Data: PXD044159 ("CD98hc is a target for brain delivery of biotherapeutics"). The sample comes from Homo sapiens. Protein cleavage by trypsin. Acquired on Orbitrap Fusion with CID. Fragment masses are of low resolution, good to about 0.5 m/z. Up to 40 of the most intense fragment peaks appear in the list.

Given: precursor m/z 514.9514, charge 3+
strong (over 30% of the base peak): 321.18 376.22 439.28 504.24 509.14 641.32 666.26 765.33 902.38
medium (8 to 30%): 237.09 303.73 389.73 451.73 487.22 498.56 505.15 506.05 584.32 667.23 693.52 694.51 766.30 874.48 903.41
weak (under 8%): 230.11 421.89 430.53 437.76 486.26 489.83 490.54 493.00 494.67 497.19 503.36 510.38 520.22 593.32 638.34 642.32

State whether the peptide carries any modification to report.
Yes, list a TMT 6/10/11-plex tag on the N-terminus and a TMT 6/10/11-plex tag on K9.

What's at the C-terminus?
Residue: lysine (K).

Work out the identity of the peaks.
376.22 = y1 | 504.24 = y2 | 641.32 = y3 | 321.18 = y3(2+) | 389.73 = y4(2+) | 439.28 = y5(2+) | 666.26 = b4 | 765.33 = b5 | 902.38 = b6 | 451.73 = b6(2+) | 584.32 = b8(2+) | 486.26 = y2-H2O | 487.22 = y2-NH3 | 494.67 = y6-H2O(2+) | 505.15 = y2 iso1 | 642.32 = y3 iso1 | 667.23 = b4 iso1 | 766.30 = b5 iso1 | 903.41 = b6 iso1

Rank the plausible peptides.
{"[+229.1629]-SGYEVHHQK[+229.1629]": "very strong, 99%"}

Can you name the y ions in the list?
y1, y2, y3, y4 and y5.

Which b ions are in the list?
b4, b5, b6 and b8.